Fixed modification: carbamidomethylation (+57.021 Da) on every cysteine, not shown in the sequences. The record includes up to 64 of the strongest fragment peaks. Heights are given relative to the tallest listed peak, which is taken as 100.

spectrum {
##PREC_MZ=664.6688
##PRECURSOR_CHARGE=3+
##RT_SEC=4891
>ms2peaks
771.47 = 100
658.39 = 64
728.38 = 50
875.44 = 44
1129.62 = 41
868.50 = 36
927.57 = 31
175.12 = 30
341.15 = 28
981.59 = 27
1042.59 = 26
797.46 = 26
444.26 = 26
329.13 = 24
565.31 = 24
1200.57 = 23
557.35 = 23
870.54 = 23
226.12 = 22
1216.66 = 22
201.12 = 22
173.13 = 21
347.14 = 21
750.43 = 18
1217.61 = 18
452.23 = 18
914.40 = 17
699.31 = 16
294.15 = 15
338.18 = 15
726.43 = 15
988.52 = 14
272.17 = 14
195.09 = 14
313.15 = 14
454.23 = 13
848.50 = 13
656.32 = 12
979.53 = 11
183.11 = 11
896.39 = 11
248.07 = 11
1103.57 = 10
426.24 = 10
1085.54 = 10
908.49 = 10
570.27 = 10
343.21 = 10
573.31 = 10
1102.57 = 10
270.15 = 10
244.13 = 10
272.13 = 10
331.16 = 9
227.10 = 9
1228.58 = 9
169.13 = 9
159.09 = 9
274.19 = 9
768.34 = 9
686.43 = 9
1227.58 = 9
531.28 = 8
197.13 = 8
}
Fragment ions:
- 750.43: y(6)
- 426.24: y(7) 2+
- 908.49: y(8)
- 979.53: y(9)
- 195.09: b(2)
- 570.27: b(5)
- 699.31: b(6)
- 914.40: b(8)
- 686.43: y(6)-CH4SO
- 768.34: b(7)-H2O
- 896.39: b(8)-H2O
Assignment: GHVFEESQVAGTPM[Oxidation]FIVK
ID confidence: 90%
Mods: oxidation on M14 | Formula: C90H138N22O27S | Calculated monoisotopic mass: 1990.9822 Da | Precursor mass error: +1.2 ppm | Share of listed intensity explained: 11% | Observed mass: 1990.985 Da
Likely interfering peptide: LSSDGVLTITAPR (2+, m/z 665.37): y(1) 175.12, b(2) 201.12, y(2) 272.17, y(3) 343.21, y(4) 444.26, y(6) 658.39, y(7) 771.47, y(8) 870.54, y(9) 927.57, y(10) 1042.59, y(11) 1129.62, y(12) 1216.66

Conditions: Sample species: Bombyx mori. Experimental condition: material: whole animal; time: egg, freshly laid (white); stage: egg. Protease used: trypsin. MS instrument: Orbitrap Exploris 480 | fragmentation: HCD.